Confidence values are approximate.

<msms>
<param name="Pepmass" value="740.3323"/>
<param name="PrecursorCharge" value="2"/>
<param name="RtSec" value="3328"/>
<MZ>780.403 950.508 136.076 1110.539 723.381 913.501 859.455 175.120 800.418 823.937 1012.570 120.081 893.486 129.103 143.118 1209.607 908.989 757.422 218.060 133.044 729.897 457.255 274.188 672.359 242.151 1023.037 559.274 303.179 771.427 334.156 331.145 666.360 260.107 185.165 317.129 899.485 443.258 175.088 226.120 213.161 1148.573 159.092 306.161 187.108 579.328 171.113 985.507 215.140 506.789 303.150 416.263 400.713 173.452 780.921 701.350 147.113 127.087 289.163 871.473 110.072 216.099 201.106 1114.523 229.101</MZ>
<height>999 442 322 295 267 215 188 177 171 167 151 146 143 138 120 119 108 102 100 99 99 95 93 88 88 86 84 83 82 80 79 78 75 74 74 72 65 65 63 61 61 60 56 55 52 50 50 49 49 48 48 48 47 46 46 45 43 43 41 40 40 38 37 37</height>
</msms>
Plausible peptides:
- AMYYTLDFADNR 90%
Elemental formula: C66H94N16O21S
Mass error: +0.0 ppm
Share of listed intensity explained: 11%
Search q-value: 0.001
Peak labels: 175.120 y(1), 289.163 y(2), 1114.523 y(9), 175.088 a(2), 120.081 imm F, 136.076 imm Y

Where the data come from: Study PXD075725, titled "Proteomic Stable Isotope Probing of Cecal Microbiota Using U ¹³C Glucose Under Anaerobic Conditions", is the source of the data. Conditions of this sample: organism: mouse cecal microbiota; treatment: 100% U-13C glucose labelling; medium: deoxygenated M9 medium with 0.3 g/L sodium thioglycolate; setting: anaerobic incubation. For digestion, trypsin was used. Data were collected with HCD fragmentation on Orbitrap Fusion Lumos.